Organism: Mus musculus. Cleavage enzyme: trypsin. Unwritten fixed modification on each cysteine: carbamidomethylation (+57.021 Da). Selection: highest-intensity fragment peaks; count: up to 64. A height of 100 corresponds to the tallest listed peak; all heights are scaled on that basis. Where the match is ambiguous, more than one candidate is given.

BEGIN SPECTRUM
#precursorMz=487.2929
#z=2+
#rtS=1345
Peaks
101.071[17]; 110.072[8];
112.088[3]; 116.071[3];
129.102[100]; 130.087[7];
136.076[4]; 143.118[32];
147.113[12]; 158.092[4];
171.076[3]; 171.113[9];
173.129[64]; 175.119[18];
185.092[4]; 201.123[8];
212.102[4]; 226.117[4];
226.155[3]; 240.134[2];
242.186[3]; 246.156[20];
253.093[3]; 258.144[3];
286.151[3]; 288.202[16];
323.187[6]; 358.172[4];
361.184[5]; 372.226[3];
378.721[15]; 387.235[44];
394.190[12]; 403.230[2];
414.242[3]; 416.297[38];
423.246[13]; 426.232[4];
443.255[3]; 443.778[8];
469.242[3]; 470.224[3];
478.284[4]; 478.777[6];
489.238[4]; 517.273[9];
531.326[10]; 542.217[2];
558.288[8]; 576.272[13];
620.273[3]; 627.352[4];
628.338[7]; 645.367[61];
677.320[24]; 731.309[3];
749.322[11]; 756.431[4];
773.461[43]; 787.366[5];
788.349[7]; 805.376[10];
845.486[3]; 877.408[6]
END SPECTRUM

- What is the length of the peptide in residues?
  8 residues in total.

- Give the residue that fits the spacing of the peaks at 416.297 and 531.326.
  It works out to 115.029, which fits aspartate (D) (residue mass 115.027).

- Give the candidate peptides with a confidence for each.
  SLKNDLRK
Confidence: 90%

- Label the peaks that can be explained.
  {"y1-H2O": 129.102, "a2": 173.129, "y5": 645.367, "y6++": 387.235, "y6": 773.461, "y3": 416.297, "y6-NH3++": 378.721, "y1": 147.113, "y4": 531.326, "y7++": 443.778, "b2": 201.123, "b5": 558.288, "y5-NH3": 628.338, "y1-NH3": 130.087, "y5++": 323.187, "precursor-NH3++": 478.777, "int KND": 358.172, "y6-NH3": 756.431, "precursor-H2O++": 478.284, "b4-NH3": 426.232, "y5-H2O": 627.352, "b7++": 414.242, "immonium R-NH3": 112.088, "int LK": 242.186}

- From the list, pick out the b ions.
  b2, b5 and b7.

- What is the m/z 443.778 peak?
  The signal at m/z 443.778 is annotated y7++: the last 7 residues (LKNDLRK), charge 2+.

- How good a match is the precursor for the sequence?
  Theory gives m/z 487.2931; the error is then -0.4 ppm.